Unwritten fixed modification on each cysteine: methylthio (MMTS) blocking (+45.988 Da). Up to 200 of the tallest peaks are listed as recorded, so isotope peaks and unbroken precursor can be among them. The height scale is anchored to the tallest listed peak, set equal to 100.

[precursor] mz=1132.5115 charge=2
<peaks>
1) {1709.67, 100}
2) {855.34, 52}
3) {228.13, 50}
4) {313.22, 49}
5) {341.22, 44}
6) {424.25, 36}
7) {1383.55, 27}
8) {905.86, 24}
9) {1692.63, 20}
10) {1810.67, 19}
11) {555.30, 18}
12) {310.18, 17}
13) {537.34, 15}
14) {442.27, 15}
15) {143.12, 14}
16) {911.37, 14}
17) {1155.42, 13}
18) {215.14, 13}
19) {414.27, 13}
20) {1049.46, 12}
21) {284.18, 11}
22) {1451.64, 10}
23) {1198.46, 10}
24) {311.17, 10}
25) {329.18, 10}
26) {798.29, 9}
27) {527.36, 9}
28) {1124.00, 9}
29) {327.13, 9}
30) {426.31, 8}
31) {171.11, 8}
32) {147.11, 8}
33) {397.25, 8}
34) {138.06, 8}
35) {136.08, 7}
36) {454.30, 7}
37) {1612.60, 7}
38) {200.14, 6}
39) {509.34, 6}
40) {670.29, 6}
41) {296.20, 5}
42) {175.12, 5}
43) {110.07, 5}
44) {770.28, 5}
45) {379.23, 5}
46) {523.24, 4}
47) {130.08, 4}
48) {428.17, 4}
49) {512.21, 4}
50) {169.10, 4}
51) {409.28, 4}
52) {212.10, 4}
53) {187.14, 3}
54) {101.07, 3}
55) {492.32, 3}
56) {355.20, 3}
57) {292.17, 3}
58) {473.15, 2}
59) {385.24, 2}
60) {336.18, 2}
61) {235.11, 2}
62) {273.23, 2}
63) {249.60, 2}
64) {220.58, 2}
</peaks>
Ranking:
1) LGGILTPNDGQCHLEDNMYK - 99%
PTMs: only the fixed ones; Elemental formula: C95H150N26O32S3; Intensity explained: 67%; Cleavages seen: 12 of 19; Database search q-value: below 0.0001; Residues the ladder does not order: L1-G2, N8-D9, G10-Q11, H13-E15, D16-M18
Peaks accounted for:
147.11: y1
310.18: y2
670.29: y5
1049.46: y8
1198.46: y9
1383.55: y11
1612.60: y13
1709.67: y14
855.34: y14²⁺
905.86: y15²⁺
171.11: b2
228.13: b3
341.22: b4
454.30: b5
130.08: y1-NH3
292.17: y2-H2O
798.29: y13-NH3²⁺
1692.63: y14-NH3
537.34: b6-H2O
143.12: a2
200.14: a3
313.22: a4
1124.00: precursor-NH3²⁺
187.14: internal LT-CO
212.10: internal PN
215.14: internal LT
385.24: internal GILT
512.21: internal PNDGQ
101.07: immonium Q
110.07: immonium H
136.08: immonium Y

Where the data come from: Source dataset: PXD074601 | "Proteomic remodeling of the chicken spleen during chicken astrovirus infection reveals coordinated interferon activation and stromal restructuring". This sample is of Gallus gallus origin. Conditions of this sample: strain: specific-pathogen-free White Leghorn; material: spleen; time: 4 days post-infection. The digest was prepared with trypsin. The mass spectrometer used for acquisition was Q Exactive.